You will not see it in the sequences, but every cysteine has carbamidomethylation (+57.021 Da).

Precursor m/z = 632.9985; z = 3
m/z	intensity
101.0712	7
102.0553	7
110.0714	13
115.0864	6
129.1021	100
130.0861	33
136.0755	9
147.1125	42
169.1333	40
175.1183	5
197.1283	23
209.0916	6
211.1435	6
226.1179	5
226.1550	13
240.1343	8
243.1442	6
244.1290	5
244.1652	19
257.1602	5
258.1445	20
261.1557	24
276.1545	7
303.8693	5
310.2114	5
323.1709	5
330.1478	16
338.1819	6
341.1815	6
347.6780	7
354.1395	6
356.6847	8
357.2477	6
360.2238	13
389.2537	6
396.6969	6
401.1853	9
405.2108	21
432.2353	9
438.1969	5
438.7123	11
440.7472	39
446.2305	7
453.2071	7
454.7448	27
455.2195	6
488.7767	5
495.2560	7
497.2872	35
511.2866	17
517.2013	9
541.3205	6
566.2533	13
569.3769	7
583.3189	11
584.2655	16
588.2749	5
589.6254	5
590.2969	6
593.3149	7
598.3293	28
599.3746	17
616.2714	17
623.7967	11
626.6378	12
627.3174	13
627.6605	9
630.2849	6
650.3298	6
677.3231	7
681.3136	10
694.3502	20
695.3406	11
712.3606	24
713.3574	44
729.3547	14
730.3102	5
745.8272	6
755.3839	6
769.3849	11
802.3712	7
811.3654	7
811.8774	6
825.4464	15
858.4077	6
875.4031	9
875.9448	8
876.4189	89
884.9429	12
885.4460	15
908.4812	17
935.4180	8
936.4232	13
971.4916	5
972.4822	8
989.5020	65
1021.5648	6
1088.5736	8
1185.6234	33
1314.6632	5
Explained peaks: y1 +K 147.1125, y2 +N 261.1557, y3 +V 360.2238, y4 +H 497.2872, y5 +T 598.3293, y6 +D 713.3574, y7 +Y 876.4189, y7^2 438.7123, y8 +L 989.5020, y8^2 495.2560, y9 +V 1088.5736, y10 +P 1185.6234, y10^2 593.3149, y11 +E 1314.6632, y15^2 884.9429, y15^3 590.2969, b2 +KP 226.1550, b3 +D 341.1815, b4 +N 455.2195, b5 +K 583.3189, b6 +E 712.3606, b6^2 356.6847, b7^2 +P 405.2108, b8 +V 908.4812, b8^2 454.7448, b9 +L 1021.5648, b9^2 511.2866, b11^2 +YD 650.3298, b13^2 +TH 769.3849, b15^2 +VN 875.9448, y1-H2O 129.1021, y1-NH3 130.0861, y2-H2O 243.1442, y2-NH3 244.1290, y7-H2O 858.4077, y8-H2O 971.4916, y8-NH3 972.4822, b3-H2O 323.1709, b4-NH3 438.1969, b6-H2O 694.3502, b6-NH3 695.3406, b6-H2O^2 347.6780, b7-NH3^2 396.6969, b8-NH3^2 446.2305, precursor-NH3^3 627.3174, PV-CO internal 169.1333, PV internal 197.1283, KE-H2O internal 240.1343, KE internal 258.1445, PVL internal 310.2114, THV internal 338.1819, DTH internal 354.1395, DTHV internal 453.2071, YDTH internal 517.2013, PDNKE internal 584.2655, imm(E) 102.0553, imm(H) 110.0714, imm(Y) 136.0755, y15^2 isotope 885.4460
Rank 1: KPDNKEPVLYDTHVNK - 0.99
Calculated mass: 1895.9741 Da; Bond coverage: 15 of 15; Species: Homo sapiens; Observed mass: 1895.974 Da; Order taken from the database: none

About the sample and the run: Origin (species): Homo sapiens. Sample details: material: right atrium biopsy; clinical group: mitral valve regurgitation; fraction: 9. The protease here was trypsin. How were the spectra acquired? On Q Exactive, using HCD.